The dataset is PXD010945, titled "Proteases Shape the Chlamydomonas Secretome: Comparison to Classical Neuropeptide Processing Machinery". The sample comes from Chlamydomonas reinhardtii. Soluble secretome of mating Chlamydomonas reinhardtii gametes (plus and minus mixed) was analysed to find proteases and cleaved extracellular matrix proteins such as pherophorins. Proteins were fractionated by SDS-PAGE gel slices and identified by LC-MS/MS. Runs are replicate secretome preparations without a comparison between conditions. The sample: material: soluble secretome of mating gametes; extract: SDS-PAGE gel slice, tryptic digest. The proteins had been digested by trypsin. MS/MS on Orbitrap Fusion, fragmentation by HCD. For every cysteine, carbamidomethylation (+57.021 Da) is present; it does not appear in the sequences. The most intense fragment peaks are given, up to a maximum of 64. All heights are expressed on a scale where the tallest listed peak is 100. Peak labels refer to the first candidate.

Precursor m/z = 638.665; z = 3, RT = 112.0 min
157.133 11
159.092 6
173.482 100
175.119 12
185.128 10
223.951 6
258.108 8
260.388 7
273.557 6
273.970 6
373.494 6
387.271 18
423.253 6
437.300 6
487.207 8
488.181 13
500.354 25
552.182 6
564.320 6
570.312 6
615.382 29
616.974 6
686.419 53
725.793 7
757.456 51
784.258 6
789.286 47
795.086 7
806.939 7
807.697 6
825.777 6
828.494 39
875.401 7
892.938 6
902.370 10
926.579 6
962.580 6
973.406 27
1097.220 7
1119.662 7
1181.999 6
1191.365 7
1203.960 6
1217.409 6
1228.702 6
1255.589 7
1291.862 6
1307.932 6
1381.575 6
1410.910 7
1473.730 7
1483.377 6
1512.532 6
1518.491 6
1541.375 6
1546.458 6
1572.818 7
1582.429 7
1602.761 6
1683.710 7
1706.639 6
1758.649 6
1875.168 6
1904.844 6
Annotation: 686.419 y6 | 757.456 y7 | 789.286 internal-PTCEWD | 828.494 y8 | 615.382 y5 | 973.406 b8 | 500.354 y4 | 387.271 y3 | 488.181 internal-PTCE | 175.119 y1 | 157.133 a2 | 185.128 b2 | 258.108 internal-AAD | 159.092 immonium W
Putative peptide: LAPTCEWDIAAADIIVR (confident, 99%)
Mods: only the fixed ones
Calculated mass: 1912.9717 Da
Matched intensity: 46%
Backbone bonds with an ion: 9 of 16
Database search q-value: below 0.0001
Protein match: 3'(2'),5'-bisphosphate nucleotidase 1 (CHLRE_08g376100v5, A0A2K3DHQ7)
Protein's organism: Chlamydomonas reinhardtii
Neutral mass: 1912.973 Da
Order taken from the database: L1-A2, P3-D8, I15-V16